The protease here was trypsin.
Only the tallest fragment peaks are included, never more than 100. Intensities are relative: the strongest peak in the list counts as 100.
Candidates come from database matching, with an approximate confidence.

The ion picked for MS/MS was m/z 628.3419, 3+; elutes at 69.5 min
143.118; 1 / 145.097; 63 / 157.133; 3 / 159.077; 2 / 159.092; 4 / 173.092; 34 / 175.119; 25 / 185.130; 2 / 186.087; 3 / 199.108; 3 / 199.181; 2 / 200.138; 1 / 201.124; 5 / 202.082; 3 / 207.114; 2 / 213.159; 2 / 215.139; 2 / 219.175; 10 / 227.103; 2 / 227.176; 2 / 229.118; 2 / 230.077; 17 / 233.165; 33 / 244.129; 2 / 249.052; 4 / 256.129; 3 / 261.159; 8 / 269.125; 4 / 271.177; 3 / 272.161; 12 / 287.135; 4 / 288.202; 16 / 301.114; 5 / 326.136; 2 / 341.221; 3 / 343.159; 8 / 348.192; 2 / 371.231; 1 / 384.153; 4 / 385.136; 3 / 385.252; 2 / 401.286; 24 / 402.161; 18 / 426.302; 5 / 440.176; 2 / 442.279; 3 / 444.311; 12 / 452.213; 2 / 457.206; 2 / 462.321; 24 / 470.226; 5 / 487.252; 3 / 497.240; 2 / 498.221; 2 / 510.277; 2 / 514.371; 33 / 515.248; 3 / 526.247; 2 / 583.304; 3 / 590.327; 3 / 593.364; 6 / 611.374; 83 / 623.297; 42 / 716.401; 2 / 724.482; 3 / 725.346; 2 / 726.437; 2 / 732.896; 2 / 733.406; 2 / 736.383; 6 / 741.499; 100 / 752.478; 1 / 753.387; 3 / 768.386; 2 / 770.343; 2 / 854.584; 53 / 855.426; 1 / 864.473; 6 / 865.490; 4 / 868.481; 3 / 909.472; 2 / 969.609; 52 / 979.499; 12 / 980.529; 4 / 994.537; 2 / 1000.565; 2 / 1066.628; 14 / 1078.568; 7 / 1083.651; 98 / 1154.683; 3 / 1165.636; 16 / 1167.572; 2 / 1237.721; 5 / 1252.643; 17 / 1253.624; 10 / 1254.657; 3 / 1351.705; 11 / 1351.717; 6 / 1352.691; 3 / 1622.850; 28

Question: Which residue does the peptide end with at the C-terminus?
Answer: Arginine [R].

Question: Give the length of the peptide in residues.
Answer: 17 residues.

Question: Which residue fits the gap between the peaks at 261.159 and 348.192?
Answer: gap=87.033; residue=serine (S); residue mass=87.032

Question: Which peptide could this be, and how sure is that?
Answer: FLSAIVSSVDKIPYGMR
Estimated confidence: firm
Not ruled out: nothing close

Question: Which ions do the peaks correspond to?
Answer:
175.119: y1
233.165: a2
261.159: b2
348.192: b3
526.247: y4
583.304: y10^2
623.297: y5
732.896: y13^2
736.383: y6
864.473: y7
868.481: y16^2
979.499: y8
1078.568: y9
1252.643: y11
1351.705: y12
1622.850: y15